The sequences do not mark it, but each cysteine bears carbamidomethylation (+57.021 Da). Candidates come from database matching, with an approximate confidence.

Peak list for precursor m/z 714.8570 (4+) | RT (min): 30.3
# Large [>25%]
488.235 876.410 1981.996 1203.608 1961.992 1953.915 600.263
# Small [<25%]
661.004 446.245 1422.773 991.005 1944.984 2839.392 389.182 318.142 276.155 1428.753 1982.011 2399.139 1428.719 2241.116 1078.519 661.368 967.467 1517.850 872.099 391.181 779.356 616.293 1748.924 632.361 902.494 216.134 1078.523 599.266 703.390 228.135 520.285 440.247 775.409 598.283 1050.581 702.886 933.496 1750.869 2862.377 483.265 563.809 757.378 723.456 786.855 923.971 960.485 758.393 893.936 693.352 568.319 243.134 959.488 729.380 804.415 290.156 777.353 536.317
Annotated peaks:
276.16  y2
391.18  y3
488.24  y4
616.29  y5
779.36  y6
876.41  y7
1953.92  y18
2399.14  y22
872.10  y24^3
243.13  b2
1422.77  b13
933.50  b18^2
991.01  b19^2
661.00  b19^3
693.35  b20^3
2241.12  b21
598.28  y5-H2O
599.27  y5-NH3
777.35  y14-H2O^2
440.25  b4-H2O
702.89  b13-H2O^2
1517.85  b14-H2O
216.13  int SK
228.14  int IGG
318.14  int PGY
389.18  int PYQ
520.29  int PATIH
703.39  b13-H2O^2 13C
Shortlist:
* ELSKPGYKPATIHIGGDTDPYQPDEK (prob. 90%)
Mods: none
Chemical formula: C127H194N32O43
Calculated monoisotopic mass: 2855.3978 Da
Mass error: +0.4 ppm
Share of listed intensity explained: 52%
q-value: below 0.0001
Taxon: Caulobacter vibrioides
Observed mass: 2855.399 Da

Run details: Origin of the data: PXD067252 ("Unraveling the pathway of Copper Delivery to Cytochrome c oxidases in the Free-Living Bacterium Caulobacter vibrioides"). Sample species: Caulobacter vibrioides NA1000. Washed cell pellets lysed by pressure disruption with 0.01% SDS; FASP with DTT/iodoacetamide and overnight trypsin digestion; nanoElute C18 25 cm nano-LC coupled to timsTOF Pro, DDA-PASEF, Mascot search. Sample details: strain: NA1000; material: whole cells. Digested with trypsin. What were the spectra measured on? timsTOF Pro.